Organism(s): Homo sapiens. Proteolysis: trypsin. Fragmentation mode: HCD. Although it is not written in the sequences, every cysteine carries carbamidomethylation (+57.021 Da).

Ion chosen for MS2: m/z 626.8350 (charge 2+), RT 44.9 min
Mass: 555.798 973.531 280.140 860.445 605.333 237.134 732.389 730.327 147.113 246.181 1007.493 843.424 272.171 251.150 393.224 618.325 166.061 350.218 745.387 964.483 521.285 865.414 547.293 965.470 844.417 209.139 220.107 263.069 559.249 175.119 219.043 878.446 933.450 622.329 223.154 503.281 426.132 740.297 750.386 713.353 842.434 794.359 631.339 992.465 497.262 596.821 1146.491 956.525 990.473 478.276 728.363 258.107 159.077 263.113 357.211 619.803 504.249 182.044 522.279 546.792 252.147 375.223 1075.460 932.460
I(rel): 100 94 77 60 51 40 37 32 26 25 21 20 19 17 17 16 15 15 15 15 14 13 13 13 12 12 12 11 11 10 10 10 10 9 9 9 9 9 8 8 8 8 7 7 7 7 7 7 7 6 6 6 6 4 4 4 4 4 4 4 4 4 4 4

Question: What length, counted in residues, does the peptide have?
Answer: 10 residues in total.

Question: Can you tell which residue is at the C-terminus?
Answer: K = lysine.

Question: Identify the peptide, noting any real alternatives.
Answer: {"[+43.0058]-VHLQTQQEVK": "very high, 99%"}

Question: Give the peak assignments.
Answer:
- y9²⁺, 555.798
- y8, 973.531
- b2, 280.140
- y7, 860.445
- y6, 732.389
- y1, 147.113
- y2, 246.181
- b8, 1007.493
- y7-NH3, 843.424
- internal-HL, 251.150
- b3, 393.224
- prec-NH3²⁺, 618.325
- b4, 521.285
- b7, 878.446
- b5, 622.329
- internal-HL-CO, 223.154
- y4, 503.281
- b6, 750.386
- y7-H2O, 842.434
- y5, 631.339
- internal-QE, 258.107
- y3-H2O, 357.211
- b8²⁺, 504.249
- y9-H2O²⁺, 546.792
- a2, 252.147
- y3, 375.223

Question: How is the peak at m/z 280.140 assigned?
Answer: m/z 280.140 represents b2, namely the first 2 residues (VH), charge 1+.

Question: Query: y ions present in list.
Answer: y1, y2, y3, y4, y5, y6, y7, y8 and y9.

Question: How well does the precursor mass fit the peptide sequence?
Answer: Expected m/z 626.8359; deviation -1.4 ppm.

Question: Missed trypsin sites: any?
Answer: No.